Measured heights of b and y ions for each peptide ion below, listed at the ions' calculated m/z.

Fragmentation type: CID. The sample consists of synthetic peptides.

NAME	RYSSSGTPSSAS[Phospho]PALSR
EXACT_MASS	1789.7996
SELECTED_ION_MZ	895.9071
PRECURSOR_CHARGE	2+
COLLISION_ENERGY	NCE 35
[262.15,3%] y2
[320.17,2%] b2
[375.24,4%] y3
[407.20,1%] b3
[446.27,2%] y4
[478.22,1%] y9 2+
[494.24,2%] b4
[526.74,4%] y10 2+
[543.32,100%] y5
[577.27,2%] y11 2+
[581.27,3%] b5
[624.75,1%] b12 2+
[638.29,4%] b6
[649.29,1%] y13 2+
[692.81,8%] y14 2+
[710.32,4%] y6
[736.32,1%] y15 2+
[739.34,17%] b7
[765.34,2%] b15 2+
[781.36,3%] y7
[808.85,2%] b16 2+
[836.39,2%] b8
[923.42,3%] b9
[955.42,2%] y9
[1010.45,5%] b10
[1052.48,12%] y10
[1081.49,8%] b11
[1153.52,2%] y11
[1210.55,2%] y12
[1248.49,7%] b12
[1297.58,2%] y13
[1416.58,2%] b14
[1471.64,3%] y15
[1529.66,7%] b15

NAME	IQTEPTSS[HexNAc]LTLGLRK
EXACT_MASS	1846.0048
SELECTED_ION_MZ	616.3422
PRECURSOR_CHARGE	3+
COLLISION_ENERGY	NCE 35
[242.15,15%] b2
[343.20,2%] b3
[472.24,3%] b4
[473.32,2%] y4
[569.29,1%] b5
[586.40,2%] y5
[670.34,1%] b6
[687.45,2%] y6
[688.39,26%] y11 2+
[752.91,21%] y12 2+
[757.37,4%] b7
[803.44,100%] y13 2+
[867.47,8%] y14 2+

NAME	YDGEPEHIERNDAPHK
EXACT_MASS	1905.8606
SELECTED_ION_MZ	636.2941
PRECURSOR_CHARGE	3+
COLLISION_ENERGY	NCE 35
[279.10,16%] b2
[284.17,2%] y2
[336.12,7%] b3
[381.22,3%] y3
[419.22,9%] y7 2+
[452.26,12%] y4
[465.16,20%] b4
[483.74,2%] y8 2+
[540.28,4%] y9 2+
[562.21,2%] b5
[567.29,2%] y5
[608.81,21%] y10 2+
[613.78,4%] b10 2+
[673.33,3%] y11 2+
[691.26,2%] b6
[721.86,99%] y12 2+
[728.31,12%] b12 2+
[763.83,5%] b13 2+
[786.38,5%] y13 2+
[812.36,2%] b14 2+
[814.89,100%] y14 2+
[828.32,2%] b7
[837.43,1%] y7
[872.41,21%] y15 2+
[880.88,28%] b15 2+
[941.40,2%] b8

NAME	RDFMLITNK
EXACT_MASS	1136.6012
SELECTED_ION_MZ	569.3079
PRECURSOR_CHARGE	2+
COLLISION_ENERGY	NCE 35
[261.16,14%] y2
[272.14,6%] b2
[362.20,29%] y3
[419.20,3%] b3
[439.23,5%] b7 2+
[475.29,13%] y4
[550.24,12%] b4
[588.37,4%] y5
[663.33,43%] b5
[719.41,2%] y6
[776.41,100%] b6
[866.48,9%] y7
[877.46,49%] b7
[981.51,2%] y8
[991.50,31%] b8

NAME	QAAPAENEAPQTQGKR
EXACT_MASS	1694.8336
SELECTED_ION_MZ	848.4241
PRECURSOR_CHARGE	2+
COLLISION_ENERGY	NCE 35
[360.24,8%] y3
[488.29,6%] y4
[507.77,2%] y9 2+
[564.79,5%] y10 2+
[568.27,10%] b6
[589.34,10%] y5
[682.32,6%] b7
[713.36,73%] y13 2+
[717.40,2%] y6
[748.88,35%] y14 2+
[761.37,1%] b15 2+
[784.39,48%] y15 2+
[811.36,12%] b8
[814.45,100%] y7
[882.40,5%] b9
[885.49,40%] y8
[1014.53,11%] y9
[1128.58,24%] y10
[1208.55,2%] b12
[1257.62,4%] y11
[1328.66,4%] y12
[1336.61,9%] b13
[1425.71,19%] y13
[1496.75,2%] y14
[1521.73,5%] b15

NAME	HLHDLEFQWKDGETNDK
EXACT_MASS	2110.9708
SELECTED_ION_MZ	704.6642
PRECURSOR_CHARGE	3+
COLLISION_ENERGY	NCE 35
[251.15,12%] b2
[252.12,2%] b4 2+
[373.19,2%] b6 2+
[446.72,4%] b7 2+
[453.71,2%] y8 2+
[477.23,5%] y4
[503.24,5%] b4
[510.75,7%] b8 2+
[546.75,4%] y9 2+
[603.79,7%] b9 2+
[606.27,96%] y5
[616.32,4%] b5
[663.29,9%] y6
[667.84,4%] b10 2+
[684.31,14%] y11 2+
[725.35,5%] b11 2+
[745.36,7%] b6
[748.84,4%] y12 2+
[778.32,12%] y7
[805.38,12%] y13 2+
[818.38,5%] b13 2+
[862.89,18%] y14 2+
[892.43,5%] b7
[906.42,7%] y8
[931.42,100%] y15 2+
[983.44,11%] b16 2+
[987.96,11%] y16 2+
[1020.49,7%] b8
[1092.50,5%] y9
[1206.57,4%] b9

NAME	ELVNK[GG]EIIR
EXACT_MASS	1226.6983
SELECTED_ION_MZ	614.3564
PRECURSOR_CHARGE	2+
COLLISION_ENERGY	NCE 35
[175.12,9%] y1
[243.13,27%] b2
[265.67,1%] y4 2+
[288.20,49%] y2
[342.20,11%] b3
[386.74,2%] y5 2+
[401.29,28%] y3
[414.22,7%] b6 2+
[443.76,93%] y6 2+
[456.25,8%] b4
[470.76,2%] b7 2+
[493.29,100%] y7 2+
[527.30,15%] b8 2+
[530.33,66%] y4
[549.84,43%] y8 2+
[698.38,20%] b5
[772.47,24%] y5
[827.43,6%] b6
[886.51,56%] y6
[940.51,16%] b7
[985.58,17%] y7
[1053.59,20%] b8
[1098.66,2%] y8

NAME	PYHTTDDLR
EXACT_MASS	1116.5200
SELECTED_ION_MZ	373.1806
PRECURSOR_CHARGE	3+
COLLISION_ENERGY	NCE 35
[175.12,4%] y1
[199.59,2%] b3 2+
[250.12,9%] b4 2+
[259.63,2%] y4 2+
[288.20,100%] y2
[300.64,12%] b5 2+
[310.16,2%] y5 2+
[358.16,28%] b6 2+
[360.68,5%] y6 2+
[398.18,21%] b3
[403.23,10%] y3
[415.67,69%] b7 2+
[429.21,3%] y7 2+
[472.21,1%] b8 2+
[499.23,2%] b4
[510.74,16%] y8 2+
[518.26,24%] y4
[619.30,8%] y5
[715.30,2%] b6
[720.35,2%] y6

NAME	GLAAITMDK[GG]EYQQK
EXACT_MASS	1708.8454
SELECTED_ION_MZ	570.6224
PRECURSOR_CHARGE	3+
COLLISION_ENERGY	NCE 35
[171.11,2%] b2
[242.15,4%] b3
[313.19,4%] b4
[426.27,3%] b5
[469.24,2%] y6 2+
[508.27,1%] b9 2+
[526.75,2%] y7 2+
[527.32,2%] b6
[592.27,5%] y8 2+
[642.80,20%] y9 2+
[695.34,1%] y5
[699.34,27%] y10 2+
[734.86,29%] y11 2+
[770.38,100%] y12 2+